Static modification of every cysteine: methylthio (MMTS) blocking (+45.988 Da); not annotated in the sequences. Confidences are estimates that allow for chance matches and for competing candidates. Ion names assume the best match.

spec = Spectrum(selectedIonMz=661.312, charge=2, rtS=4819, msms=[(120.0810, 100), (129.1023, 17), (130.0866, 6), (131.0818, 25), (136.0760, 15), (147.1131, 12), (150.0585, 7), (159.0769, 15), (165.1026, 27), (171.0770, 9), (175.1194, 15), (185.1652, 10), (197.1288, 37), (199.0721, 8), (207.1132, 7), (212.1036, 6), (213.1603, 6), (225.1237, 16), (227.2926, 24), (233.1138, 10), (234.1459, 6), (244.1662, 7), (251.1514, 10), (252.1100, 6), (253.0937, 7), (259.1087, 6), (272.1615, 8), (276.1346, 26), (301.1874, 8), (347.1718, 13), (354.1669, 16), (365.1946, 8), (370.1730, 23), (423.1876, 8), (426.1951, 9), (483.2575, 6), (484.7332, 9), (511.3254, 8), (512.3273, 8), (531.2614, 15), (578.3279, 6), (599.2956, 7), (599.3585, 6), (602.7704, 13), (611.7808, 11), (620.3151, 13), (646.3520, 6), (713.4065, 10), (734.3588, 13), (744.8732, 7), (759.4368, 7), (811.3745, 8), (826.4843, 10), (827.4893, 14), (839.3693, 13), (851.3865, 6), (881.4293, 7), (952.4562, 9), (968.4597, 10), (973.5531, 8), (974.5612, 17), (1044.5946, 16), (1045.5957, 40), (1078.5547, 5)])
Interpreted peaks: 233.1138 y2+ +DV, 370.1730 y3+ +H, 483.2575 y4+ +L, 620.3151 y5+ +H, 734.3588 y6+ +N, 881.4293 y7+ +F, 968.4597 y8+ +S, 484.7332 y8++, 225.1237 b2+ +(-17.03)-QL, 354.1669 b3+ +E, 839.3693 b7+, 952.4562 b8+ +L, 602.7704 b10++ +HD, 207.1132 b2-H2O+, 423.1876 b4-H2O+, 197.1288 a2+, 811.3745 a7+, 365.1946 internal-NHL, 120.0810 immonium F
Peptide call: (-17.03)-QLESFNHLHDV [confident, 99%]
Share of listed intensity explained: 39%; Cleavages seen: 9 of 10; Observed mass: 1320.609 Da

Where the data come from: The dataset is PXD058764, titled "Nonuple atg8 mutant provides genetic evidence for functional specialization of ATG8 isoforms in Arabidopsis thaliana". Source organism: Arabidopsis thaliana. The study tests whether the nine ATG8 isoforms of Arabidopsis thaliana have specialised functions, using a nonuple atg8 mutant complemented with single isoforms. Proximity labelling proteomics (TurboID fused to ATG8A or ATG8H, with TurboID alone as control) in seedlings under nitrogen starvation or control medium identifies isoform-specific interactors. Sample details: strain: Col-0; material: seedlings, 7-day-old; extract: streptavidin pull-down of biotinylated proteins, on-bead trypsin digest. Protease: trypsin. Spectra from Orbitrap Exploris 480, fragmentation method HCD.